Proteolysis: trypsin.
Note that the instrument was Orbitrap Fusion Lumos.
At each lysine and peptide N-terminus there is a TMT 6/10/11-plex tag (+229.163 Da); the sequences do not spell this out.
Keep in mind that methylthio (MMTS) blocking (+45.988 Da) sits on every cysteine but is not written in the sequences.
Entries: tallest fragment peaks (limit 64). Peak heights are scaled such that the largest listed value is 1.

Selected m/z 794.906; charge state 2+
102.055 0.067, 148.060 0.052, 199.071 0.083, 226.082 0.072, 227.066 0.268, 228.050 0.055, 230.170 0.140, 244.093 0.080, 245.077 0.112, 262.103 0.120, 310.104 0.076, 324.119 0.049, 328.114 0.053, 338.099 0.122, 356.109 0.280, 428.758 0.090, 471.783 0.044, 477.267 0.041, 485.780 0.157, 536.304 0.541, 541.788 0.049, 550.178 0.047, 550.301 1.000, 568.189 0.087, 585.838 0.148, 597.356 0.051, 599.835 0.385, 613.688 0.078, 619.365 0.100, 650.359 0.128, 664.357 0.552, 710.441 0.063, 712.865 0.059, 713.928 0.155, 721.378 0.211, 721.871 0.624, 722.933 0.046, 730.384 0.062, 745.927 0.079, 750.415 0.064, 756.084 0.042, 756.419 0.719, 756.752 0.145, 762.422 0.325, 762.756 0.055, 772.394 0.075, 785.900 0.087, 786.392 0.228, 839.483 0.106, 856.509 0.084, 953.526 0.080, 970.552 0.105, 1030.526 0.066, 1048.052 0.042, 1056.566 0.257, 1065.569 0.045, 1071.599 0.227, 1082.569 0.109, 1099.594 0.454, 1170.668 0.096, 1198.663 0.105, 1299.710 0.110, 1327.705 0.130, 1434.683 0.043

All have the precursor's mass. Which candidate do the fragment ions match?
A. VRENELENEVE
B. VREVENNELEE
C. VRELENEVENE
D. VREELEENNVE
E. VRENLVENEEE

Answer: C (VRELENEVENE). Looking at matched b and y ions, we get 6 for A, 2 for B, 13 for C, 4 for D and 2 for E.

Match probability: 99%
Peak identities:
  102.055 imm(E)
  148.060 y1
  230.170 whole tag
  244.093 y2-H2O
  245.077 y2-NH3
  262.103 y2
  428.758 b5++
  477.267 b6-NH3++
  485.780 b6++
  541.788 b7-NH3++
  550.301 b7++
  597.356 b3-NH3
  599.835 b8++
  664.357 b9++
  710.441 b4-NH3
  712.865 b10-NH3++
  721.378 b10++
  785.900 p-H2O++
  786.392 p-NH3++
  839.483 b5-NH3
  856.509 b5
  953.526 b6-NH3
  970.552 b6
  1071.599 a7
  1082.569 b7-NH3
  1099.594 b7
  1170.668 a8
  1198.663 b8
  1299.710 a9
  1327.705 b9